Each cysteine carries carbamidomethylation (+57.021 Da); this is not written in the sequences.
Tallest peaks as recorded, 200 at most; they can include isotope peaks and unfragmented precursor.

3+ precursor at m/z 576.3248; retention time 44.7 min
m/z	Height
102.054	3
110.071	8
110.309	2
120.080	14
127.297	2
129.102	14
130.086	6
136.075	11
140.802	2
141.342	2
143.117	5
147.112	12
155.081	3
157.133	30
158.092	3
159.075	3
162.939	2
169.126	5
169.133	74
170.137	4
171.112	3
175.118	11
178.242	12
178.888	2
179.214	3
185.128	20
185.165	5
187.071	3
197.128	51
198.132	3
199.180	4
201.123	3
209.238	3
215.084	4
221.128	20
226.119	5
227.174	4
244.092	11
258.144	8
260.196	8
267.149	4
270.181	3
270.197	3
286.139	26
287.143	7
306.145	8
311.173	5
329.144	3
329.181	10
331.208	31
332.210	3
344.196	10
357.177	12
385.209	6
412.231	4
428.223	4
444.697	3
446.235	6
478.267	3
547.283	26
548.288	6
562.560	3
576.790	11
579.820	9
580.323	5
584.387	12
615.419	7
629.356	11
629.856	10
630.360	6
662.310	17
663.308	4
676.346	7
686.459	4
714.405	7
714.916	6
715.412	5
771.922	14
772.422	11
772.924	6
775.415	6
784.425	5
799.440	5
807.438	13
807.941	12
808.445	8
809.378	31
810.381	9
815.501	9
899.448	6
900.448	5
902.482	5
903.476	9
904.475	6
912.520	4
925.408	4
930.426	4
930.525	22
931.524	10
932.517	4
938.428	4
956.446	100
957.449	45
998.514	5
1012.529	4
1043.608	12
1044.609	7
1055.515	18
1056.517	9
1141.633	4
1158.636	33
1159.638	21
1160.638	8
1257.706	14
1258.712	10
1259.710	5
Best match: IADGLVDLDEANKILK - high
Modifications: none | Matched intensity: 37% | Bond coverage: 13 of 15 | Stretches of unproven order: N12-I14
Peaks accounted for: immonium E 102.05, y1-H2O 129.10, y1-NH3 130.09, y1 147.11, a2 157.13, b2 185.13, internal ADG 244.09, y2 260.20, internal GLV 270.18, internal DGL 286.14, internal DGL isotope 287.14, a4 329.18, b4 357.18, internal DGLV 385.21, y10^2 579.82, y10^2 isotope 580.32, y5 615.42, y11^2 629.36, y11^2 isotope 629.86, y11^2 2nd isotope 630.36, y6 686.46, y13^2 714.41, y14^2 771.92, y14^2 isotope 772.42, y14^2 2nd isotope 772.92, y15^2 807.44, y15^2 isotope 807.94, y15^2 2nd isotope 808.45, y7 815.50, y8-H2O 912.52, y8 930.53, y8 isotope 931.52, y9 1043.61, y9 isotope 1044.61, y10 1158.64, y10 isotope 1159.64, y10 2nd isotope 1160.64, y11 1257.71, y11 isotope 1258.71, y11 2nd isotope 1259.71

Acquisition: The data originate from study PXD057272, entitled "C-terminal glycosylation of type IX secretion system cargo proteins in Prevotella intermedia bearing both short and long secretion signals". The sample is from Prevotella intermedia ATCC 25611 = DSM 20706. Sample conditions: strain: ATCC 25611; medium: brain-heart infusion and tryptic soy broth with hemin, vitamin K and cysteine; time: 24 h growth. The sample was digested using trypsin. The mass spectrometer was Orbitrap Fusion Lumos.